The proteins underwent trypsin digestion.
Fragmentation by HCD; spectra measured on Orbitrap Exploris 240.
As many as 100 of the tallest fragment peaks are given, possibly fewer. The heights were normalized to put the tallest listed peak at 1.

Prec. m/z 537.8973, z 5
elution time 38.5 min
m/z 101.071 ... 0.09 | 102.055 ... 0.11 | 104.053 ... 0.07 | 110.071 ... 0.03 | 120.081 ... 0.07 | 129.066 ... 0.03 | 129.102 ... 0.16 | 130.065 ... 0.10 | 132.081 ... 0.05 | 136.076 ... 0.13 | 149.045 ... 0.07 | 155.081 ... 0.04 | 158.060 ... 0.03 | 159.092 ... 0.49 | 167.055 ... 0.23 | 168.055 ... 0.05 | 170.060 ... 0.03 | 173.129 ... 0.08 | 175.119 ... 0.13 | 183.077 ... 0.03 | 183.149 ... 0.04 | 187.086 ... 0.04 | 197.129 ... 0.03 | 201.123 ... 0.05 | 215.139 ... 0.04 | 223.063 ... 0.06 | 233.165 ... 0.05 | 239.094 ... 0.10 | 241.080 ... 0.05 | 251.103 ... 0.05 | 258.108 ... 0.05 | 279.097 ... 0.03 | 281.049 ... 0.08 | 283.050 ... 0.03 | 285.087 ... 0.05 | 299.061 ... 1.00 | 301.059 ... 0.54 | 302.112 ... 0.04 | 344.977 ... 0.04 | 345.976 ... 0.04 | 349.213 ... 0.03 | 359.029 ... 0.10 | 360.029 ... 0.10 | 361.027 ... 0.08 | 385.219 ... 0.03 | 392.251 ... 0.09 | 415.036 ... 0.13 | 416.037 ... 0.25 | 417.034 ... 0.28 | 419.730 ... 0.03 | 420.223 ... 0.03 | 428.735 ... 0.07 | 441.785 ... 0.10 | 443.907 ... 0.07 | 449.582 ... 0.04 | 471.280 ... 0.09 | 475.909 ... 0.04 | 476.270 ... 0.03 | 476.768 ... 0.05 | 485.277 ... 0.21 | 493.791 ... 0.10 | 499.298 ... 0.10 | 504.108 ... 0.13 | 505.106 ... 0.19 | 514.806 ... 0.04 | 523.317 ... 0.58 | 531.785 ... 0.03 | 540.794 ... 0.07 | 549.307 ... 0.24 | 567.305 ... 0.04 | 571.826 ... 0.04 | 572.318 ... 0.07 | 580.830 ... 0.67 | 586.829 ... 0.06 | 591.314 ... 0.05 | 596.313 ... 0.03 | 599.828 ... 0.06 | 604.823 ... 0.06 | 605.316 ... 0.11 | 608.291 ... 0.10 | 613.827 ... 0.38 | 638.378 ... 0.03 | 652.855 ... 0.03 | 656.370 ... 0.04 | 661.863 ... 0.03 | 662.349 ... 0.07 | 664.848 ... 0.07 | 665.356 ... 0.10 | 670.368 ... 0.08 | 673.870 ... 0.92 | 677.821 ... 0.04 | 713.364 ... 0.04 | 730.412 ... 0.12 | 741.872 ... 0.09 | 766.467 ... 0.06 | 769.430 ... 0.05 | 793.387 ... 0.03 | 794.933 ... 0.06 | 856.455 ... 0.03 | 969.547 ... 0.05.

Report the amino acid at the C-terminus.
Arginine, written R.

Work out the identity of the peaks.
  101.07 imm(Q)
  102.06 imm(E)
  136.08 imm(Y)
  159.09 imm(W)
  173.13 internal SL-CO
  175.12 y1
  201.12 internal SL
  251.10 internal DY-CO
  258.11 internal EQ
  279.10 internal DY
  302.11 internal WD
  349.21 y8^3
  385.22 b6^2
  392.25 y6^2
  419.73 b7-H2O^2
  420.22 b7-NH3^2
  428.74 b7^2
  441.79 y7^2
  449.58 y10^3
  476.27 b8-H2O^2
  476.77 b8-NH3^2
  485.28 b8^2
  499.30 y4
  514.81 y8-NH3^2
  523.32 y8^2
  540.79 b9-NH3^2
  549.31 b9^2
  571.83 y9-H2O^2
  572.32 y9-NH3^2
  580.83 y9^2
  604.82 b10-H2O^2
  605.32 b10-NH3^2
  613.83 b10^2
  638.38 y5-NH3
  661.86 b11-NH3^2
  665.36 y10-NH3^2
  670.37 b11^2
  673.87 y10^2
  730.41 y11^2
  766.47 y6-NH3
  769.43 b6
  794.93 y12^2
  856.46 b7
  969.55 b8

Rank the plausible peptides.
{"IKRNEQSLQEIWDYVKRPNLR": 0.99}

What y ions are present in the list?
y1, y4, y6, y7, y8, y9, y10, y11 and y12.

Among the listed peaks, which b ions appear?
b6, b7, b8, b9, b10 and b11.

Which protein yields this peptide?
LINE-1 retrotransposable element ORF1 protein (L1RE1, Q9UN81), residues 139 to 159.